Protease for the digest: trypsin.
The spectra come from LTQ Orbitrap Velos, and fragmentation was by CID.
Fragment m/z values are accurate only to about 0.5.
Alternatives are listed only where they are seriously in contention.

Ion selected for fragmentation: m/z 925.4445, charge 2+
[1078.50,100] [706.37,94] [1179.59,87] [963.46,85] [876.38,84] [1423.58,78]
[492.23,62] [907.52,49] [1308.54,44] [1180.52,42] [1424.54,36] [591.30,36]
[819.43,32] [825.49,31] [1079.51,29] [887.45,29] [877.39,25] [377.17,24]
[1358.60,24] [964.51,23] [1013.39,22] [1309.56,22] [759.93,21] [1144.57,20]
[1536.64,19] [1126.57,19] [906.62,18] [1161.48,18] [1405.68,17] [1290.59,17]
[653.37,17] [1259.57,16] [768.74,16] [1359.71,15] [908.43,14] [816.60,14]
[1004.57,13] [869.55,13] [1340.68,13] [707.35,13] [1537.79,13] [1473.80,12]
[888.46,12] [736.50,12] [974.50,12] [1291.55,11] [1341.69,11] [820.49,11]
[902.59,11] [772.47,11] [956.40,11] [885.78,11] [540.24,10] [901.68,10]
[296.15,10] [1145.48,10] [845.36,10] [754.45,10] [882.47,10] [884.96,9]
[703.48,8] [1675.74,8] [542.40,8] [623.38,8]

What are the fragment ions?
y3 +AMR = 377.17 | y4 +D = 492.23 | y5 +V = 591.30 | y6 +D = 706.37 | y7 +L = 819.43 | y8 +G = 876.38 | y9 +S = 963.46 | y10 +D = 1078.50 | y10^2 = 540.24 | y11 +T = 1179.59 | y12 +E = 1308.54 | y13 +D = 1423.58 | y14 +L = 1536.64 | y15^2 +I = 825.49 | b5 = 542.40 | b7 +ET = 772.47 | b8 +D = 887.45 | b9 +S = 974.50 | b11 +GL = 1144.57 | b12 +D = 1259.57 | b13 +V = 1358.60 | b14 +D = 1473.80 | b16 +AM = 1675.74 | y11-H2O = 1161.48 | y12-H2O = 1290.59 | y13-H2O^2 = 703.48 | b3-H2O = 296.15 | b6-H2O = 653.37 | b7-H2O = 754.45 | b9-H2O = 956.40 | b10-H2O = 1013.39 | b11-H2O = 1126.57 | b13-H2O = 1340.68 | y6+i = 707.35 | y7+i = 820.49 | y8+i = 877.39 | b8+i = 888.46 | y9+i = 964.51 | y10+i = 1079.51 | b11+i = 1145.48 | y11+i = 1180.52 | y12+i = 1309.56 | b13-H2O+i = 1341.69 | b13+i = 1359.71 | y13+i = 1424.54 | y14+i = 1537.79

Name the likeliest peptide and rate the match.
{"LSILDETDSGLDVDAMR": "confident, 99%"}